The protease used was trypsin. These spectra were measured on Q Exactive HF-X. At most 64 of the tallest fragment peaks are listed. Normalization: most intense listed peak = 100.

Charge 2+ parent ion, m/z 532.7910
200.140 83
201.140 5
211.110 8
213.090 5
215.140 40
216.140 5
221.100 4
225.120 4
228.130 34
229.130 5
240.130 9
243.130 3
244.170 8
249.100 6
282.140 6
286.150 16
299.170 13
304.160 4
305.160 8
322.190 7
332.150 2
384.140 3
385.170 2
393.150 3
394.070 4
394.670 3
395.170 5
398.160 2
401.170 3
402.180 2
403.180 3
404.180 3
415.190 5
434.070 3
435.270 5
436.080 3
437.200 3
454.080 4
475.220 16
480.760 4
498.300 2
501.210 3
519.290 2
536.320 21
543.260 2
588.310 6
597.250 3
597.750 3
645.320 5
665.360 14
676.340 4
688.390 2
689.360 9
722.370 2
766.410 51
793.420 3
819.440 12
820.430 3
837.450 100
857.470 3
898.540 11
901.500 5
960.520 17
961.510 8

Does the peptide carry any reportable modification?
Negative.

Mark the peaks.
322.190 y2 +FR, 435.270 y3 +L, 536.320 y4 +T, 665.360 y5 +E, 766.410 y6 +T, 837.450 y7 +A, 228.130 b2 +NL, 299.170 b3 +A, 305.160 y2-NH3, 519.290 y4-NH3, 819.440 y7-H2O, 820.430 y7-NH3, 211.110 b2-NH3, 282.140 b3-NH3, 200.140 a2, 215.140 int(TL), 403.180 int(ATET)

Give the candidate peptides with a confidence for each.
NLATETLFR (0.99)

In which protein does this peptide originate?
Transmembrane protein 135 (Tmem135, Q5U4F4), residues 131 to 139; number of other genes with the same peptide: 1.